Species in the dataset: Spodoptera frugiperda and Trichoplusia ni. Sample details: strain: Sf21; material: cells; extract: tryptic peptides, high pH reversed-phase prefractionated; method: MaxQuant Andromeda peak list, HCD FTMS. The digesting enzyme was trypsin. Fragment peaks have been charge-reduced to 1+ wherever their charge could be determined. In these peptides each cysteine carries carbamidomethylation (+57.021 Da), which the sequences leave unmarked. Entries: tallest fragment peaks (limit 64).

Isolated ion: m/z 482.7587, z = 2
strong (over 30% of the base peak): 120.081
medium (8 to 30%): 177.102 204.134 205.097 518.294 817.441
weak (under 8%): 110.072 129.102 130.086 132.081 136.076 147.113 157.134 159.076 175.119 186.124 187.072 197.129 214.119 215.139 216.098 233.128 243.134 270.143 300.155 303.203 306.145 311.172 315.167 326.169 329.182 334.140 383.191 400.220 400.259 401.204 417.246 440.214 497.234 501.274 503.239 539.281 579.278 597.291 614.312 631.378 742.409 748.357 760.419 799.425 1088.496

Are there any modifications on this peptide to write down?
Modifications to report: none.

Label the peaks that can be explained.
y1+ at 147.11; y2+ at 204.13; y3+ at 303.20; y4+ at 417.25; y5+ at 518.29; y6+ at 631.38; y7+ at 760.42; y8+ at 817.44; b2+ at 205.10; b3+ at 334.14; y1-H2O+ at 129.10; y1-NH3+ at 130.09; y2-H2O+ at 186.12; y4-NH3+ at 400.22; y7-H2O+ at 742.41; y8-H2O+ at 799.43; a2+ at 177.10; a3+ at 306.15; internal GE-CO at 159.08; internal GE at 187.07; internal LT-H2O at 197.13; internal NV at 214.12; internal LT at 215.14; internal TN at 216.10; internal EL at 243.13; internal GEL at 300.16; internal LTN-H2O at 311.17; internal TNV at 315.17; internal LTN at 329.18; internal GELT at 401.20; imm F at 120.08

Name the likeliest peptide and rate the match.
FGELTNVGK
Chance of being right: 0.99